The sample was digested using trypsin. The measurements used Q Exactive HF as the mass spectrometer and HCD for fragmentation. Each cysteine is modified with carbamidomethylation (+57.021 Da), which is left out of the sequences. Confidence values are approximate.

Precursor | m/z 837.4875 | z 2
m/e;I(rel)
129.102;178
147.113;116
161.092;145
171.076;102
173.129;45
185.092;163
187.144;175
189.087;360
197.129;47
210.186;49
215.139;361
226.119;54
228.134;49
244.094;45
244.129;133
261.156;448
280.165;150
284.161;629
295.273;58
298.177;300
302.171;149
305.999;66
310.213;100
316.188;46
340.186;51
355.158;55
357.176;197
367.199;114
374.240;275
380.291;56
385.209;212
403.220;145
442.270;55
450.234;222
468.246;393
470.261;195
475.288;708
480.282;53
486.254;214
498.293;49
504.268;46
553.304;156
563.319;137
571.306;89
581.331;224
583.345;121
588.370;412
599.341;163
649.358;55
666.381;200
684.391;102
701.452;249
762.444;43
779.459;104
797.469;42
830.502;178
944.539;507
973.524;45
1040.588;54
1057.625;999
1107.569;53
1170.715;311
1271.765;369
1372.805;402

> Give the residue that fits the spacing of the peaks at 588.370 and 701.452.
gap=113.082; residue=leucine or isoleucine (L/I); residue mass=113.084

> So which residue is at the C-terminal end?
Lysine (K).

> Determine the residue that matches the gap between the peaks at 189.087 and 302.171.
The match is leucine or isoleucine (L/I): gap 113.084, residue mass 113.084.

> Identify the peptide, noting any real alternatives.
1. TSITTILNEILTLNK - 99%

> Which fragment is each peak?
129.102 -> y1-H2O; 147.113 -> y1; 161.092 -> a2; 171.076 -> b2-H2O; 187.144 -> int(IT-CO); 189.087 -> b2; 197.129 -> int(IT-H2O); 215.139 -> int(IT); 228.134 -> int(LN); 244.094 -> int(NE); 244.129 -> y2-NH3; 261.156 -> y2; 284.161 -> b3-H2O; 298.177 -> int(ITT-H2O); 302.171 -> b3; 316.188 -> int(ITT); 357.176 -> int(LNE); 374.240 -> y3; 385.209 -> b4-H2O; 403.220 -> b4; 470.261 -> int(ILNE); 475.288 -> y4; 486.254 -> b5-H2O; 504.268 -> b5; 588.370 -> y5; 599.341 -> b6-H2O; 701.452 -> y6; 830.502 -> y7; 944.539 -> y8; 973.524 -> b9; 1040.588 -> y9-NH3; 1057.625 -> y9; 1170.715 -> y10; 1271.765 -> y11; 1372.805 -> y12